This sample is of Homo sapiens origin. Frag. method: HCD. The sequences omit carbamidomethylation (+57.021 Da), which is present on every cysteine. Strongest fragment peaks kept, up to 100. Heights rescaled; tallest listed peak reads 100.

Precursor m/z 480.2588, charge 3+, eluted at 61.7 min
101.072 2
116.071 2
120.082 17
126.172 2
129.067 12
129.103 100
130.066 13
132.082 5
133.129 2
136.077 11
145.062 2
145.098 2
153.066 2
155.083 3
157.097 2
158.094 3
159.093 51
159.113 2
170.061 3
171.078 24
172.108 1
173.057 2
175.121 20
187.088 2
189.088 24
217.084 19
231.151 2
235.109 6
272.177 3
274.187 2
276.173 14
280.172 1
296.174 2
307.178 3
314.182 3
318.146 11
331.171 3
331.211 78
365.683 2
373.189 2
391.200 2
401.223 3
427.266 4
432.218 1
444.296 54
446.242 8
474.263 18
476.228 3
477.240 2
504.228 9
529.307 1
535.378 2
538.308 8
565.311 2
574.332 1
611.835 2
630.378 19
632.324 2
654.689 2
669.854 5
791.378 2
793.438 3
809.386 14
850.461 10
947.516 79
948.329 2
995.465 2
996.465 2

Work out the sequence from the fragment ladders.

Precursor m/z 480.2588, charge 3+, neutral mass 1437.755 Da.

Series: y; read from: C-terminus; start: water plus a proton (19.018):
y1 175.121: +156.103 = R
y2 274.187: +99.066 = V
y3 331.211: +57.024 = G
y4 444.296: +113.085 = L/I
y5 630.378: +186.082 = W
y6 793.438: +163.060 = Y
y7 850.461: +57.023 = G
y8 947.516: +97.055 = P
Final y -> MH+: 491.25 = a gap, left open

Beginning at a proton (1.007), read the b ions from the N-terminus:
b2 217.084: +216.077 = a gap, perhaps D + T, or E + S
b(n) 809.386: +592.302 = a gap, left open
b(n) 995.465: +186.079 = W

The complement of y 947.516 lies 275.17 from b 217.084: a gap, perhaps F + K

Together the steps give [216.077][275.17]PGYWLGVR, with each open stretch written as its mass. L stands for leucine or isoleucine, which have the same mass.

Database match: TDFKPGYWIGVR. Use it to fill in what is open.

216.077 = TD (calculated 216.075)
275.17 = FK (calculated 275.163)
The peptide's calculated mass is 1437.740 Da.

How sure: confident, 99%
Assignments:
- immonium F, 120.082
- int GV-28, 129.103
- immonium Y, 136.077
- int PG, 155.083
- int GV, 157.097
- y1-17, 158.094
- immonium W, 159.093
- y1, 175.121
- a2, 189.088
- b2, 217.084
- y2, 274.187
- int FK, 276.173
- y5-17^2, 307.178
- y3-17, 314.182
- int PGY, 318.146
- y3, 331.211
- int DFK, 391.200
- y4-17, 427.266
- y4, 444.296
- int KPGY, 446.242
- y8^2, 474.263
- int PGYW, 504.228
- y9^2, 538.308
- y10^2, 611.835
- y5, 630.378
- b7-18, 791.378
- y6, 793.438
- b7, 809.386
- y7, 850.461
- y8, 947.516
- b8, 995.465
- b8 M+1, 996.465